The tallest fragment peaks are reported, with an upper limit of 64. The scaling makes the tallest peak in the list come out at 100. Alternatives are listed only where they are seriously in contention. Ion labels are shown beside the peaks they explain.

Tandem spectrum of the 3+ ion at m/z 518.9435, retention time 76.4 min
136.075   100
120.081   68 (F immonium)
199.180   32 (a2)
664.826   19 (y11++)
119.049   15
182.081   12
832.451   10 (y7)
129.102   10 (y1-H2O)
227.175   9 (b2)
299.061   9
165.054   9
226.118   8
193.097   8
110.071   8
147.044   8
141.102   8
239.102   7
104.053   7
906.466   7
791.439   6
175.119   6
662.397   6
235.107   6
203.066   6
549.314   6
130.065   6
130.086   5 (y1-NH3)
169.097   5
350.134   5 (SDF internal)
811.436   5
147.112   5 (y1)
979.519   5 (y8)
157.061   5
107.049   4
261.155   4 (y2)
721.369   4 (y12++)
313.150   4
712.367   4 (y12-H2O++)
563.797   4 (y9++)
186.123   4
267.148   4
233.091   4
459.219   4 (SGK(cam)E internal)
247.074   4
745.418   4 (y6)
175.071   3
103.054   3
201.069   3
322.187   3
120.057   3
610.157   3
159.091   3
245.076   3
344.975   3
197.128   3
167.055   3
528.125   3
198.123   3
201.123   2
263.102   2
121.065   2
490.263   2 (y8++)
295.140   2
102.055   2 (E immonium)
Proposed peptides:
* LLSDFFSGK(cam)ELNK	0.60
* LLSDFFSGKE(cam)LNK	0.10
Precursor neutral mass: 1553.809 Da

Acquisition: organism=Brugia malayi. Conditions of this sample: material: microfilariae; time: microfilariae; treatment: PNGase F deglycosylation in 18O water; extract: total tryptic peptides (no enrichment). Digested with trypsin. These are HCD spectra acquired on Q Exactive.